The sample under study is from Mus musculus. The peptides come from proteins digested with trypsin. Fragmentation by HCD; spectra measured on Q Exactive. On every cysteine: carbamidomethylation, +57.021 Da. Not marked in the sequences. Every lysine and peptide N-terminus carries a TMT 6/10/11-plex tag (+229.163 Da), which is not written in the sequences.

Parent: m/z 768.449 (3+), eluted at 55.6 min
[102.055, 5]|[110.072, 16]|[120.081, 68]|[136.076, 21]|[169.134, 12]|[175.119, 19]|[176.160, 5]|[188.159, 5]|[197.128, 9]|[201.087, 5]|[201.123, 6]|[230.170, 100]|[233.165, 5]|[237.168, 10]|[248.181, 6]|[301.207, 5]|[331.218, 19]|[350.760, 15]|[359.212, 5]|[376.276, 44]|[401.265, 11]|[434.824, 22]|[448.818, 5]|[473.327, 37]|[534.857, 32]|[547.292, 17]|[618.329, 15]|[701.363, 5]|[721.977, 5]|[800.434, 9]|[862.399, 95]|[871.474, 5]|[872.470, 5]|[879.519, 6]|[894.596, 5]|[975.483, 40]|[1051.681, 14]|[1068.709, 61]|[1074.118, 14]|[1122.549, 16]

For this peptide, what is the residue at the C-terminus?
It is arginine (R).

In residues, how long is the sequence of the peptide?
It contains 16 residues.

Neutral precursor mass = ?
With 1.00728 as the proton mass, (m/z − 1.00728) × 3 = 2302.325 Da.

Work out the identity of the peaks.
y1 175.119
y7 1068.709
y7++ 534.857
b1 331.218
b3 547.292
b4 618.329
b6 862.399
b7 975.483
b8 1122.549
y7-NH3 1051.681
internal PV-CO 169.134
internal PV 197.128
internal EA 201.087
internal PVLNIK 894.596
Imm-E 102.055
Imm-F 120.081
tag ion 230.170

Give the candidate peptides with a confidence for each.
TSEAEDIFIPVLNIKR
Reliability: 99%

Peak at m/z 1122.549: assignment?
At m/z 1122.549 the ion is b8, which denotes the first 8 residues (TSEAEDIF), charge 1+.

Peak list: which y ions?
y1 and y7.

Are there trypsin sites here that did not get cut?
1: after K15.